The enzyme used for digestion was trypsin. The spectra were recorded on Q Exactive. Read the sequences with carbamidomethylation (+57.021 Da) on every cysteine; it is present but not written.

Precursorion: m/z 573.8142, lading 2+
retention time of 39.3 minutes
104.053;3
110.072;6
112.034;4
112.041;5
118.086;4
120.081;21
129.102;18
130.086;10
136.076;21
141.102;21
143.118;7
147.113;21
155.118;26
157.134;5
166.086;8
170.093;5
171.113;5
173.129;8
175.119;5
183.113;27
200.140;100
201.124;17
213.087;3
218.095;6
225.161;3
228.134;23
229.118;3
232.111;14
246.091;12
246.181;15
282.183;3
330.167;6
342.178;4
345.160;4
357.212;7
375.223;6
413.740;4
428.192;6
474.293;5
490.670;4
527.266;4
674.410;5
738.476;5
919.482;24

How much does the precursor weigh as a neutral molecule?
Result 1145.614 Da; calc: (m/z − 1.00728) × 2.

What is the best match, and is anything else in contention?
1) NINMVTVEVK - 99%

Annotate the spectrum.
- 147.11: y1+ +K
- 246.18: y2+ +V
- 375.22: y3+ +E
- 474.29: y4+ +V
- 674.41: y6+ +VT
- 228.13: b2+ +NI
- 342.18: b3+ +N
- 129.10: y1-H2O+
- 130.09: y1-NH3+
- 357.21: y3-H2O+
- 200.14: a2+
- 173.13: int VT-CO
- 183.11: int VT-H2O
- 201.12: int VT
- 218.10: int NM-CO
- 229.12: int VE
- 246.09: int NM
- 330.17: int TVE
- 345.16: int NMV
- 104.05: M immonium

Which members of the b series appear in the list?
b2 and b3.

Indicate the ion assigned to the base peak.
m/z 200.140 represents a2+, namely the first 2 residues (NI), charge 1+, minus CO.

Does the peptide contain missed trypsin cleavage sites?
No site was missed.

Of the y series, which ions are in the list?
y1, y2, y3, y4 and y6.